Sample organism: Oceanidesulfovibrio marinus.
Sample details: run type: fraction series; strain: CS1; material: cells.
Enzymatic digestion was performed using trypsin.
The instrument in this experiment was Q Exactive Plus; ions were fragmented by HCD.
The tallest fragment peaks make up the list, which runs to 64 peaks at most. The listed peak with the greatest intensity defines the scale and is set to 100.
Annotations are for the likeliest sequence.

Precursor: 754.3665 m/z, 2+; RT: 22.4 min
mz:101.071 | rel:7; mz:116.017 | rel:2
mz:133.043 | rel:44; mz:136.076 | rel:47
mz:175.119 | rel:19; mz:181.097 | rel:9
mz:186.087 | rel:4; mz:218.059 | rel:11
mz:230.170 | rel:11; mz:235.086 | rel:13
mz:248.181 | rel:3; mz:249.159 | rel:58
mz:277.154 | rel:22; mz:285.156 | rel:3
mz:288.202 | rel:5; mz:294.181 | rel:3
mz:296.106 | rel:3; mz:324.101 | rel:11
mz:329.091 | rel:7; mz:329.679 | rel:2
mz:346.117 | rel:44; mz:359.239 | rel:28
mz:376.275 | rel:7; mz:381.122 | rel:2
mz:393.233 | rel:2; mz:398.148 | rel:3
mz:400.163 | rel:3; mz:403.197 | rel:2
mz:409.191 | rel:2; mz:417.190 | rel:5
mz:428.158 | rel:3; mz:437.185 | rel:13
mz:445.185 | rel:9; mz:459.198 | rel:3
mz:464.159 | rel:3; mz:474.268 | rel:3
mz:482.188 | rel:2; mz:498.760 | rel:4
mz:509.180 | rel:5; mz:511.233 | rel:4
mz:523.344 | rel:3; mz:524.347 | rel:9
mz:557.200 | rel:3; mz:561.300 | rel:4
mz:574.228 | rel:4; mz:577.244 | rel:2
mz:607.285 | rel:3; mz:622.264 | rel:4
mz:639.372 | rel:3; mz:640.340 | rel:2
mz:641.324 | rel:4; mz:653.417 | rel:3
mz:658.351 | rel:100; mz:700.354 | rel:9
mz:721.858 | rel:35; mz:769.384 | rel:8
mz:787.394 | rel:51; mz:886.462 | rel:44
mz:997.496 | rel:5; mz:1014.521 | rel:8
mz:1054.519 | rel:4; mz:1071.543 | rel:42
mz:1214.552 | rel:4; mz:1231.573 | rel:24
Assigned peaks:
  175.119 y1 +R
  288.202 y2 +L
  359.239 y3 +A
  474.268 y4 +D
  561.300 y5 +S
  658.351 y6 +P
  329.679 y6 2+
  787.394 y7 +E
  886.462 y8 +V
  1014.521 y9 +Q
  1071.543 y10 +G
  1231.573 y11 +C[+57.0215]
  277.154 b2 +LY
  437.185 b3 +C[+57.0215]
  622.264 b5 +GQ
  640.340 y6-H2O
  641.324 y6-NH3
  769.384 y7-H2O
  997.496 y9-NH3
  498.760 y9-H2O 2+
  1054.519 y10-NH3
  1214.552 y11-NH3
  607.285 y11-H2O 2+
  249.159 a2
  409.191 a3
  186.087 int(GQ)
  218.059 int(C[+57.0215]G)
  285.156 int(GQV)
  296.106 int(YC[+57.0215]-CO)
  324.101 int(YC[+57.0215])
  346.117 int(C[+57.0215]GQ)
  381.122 int(YC[+57.0215]G)
  445.185 int(C[+57.0215]GQV)
  509.180 int(YC[+57.0215]GQ)
  101.071 imm(Q)
  133.043 imm(C(cam))
  136.076 imm(Y)
Best candidate: LYC[+57.0215]GQVEPSDALR
Probability: 99%
Chemical formula: C64H102N18O22S
Calculated monoisotopic mass: 1506.7137 Da
Backbone bonds with an ion: 11 of 12
Species: Oceanidesulfovibrio marinus
Stretches of unproven order: L1-Y2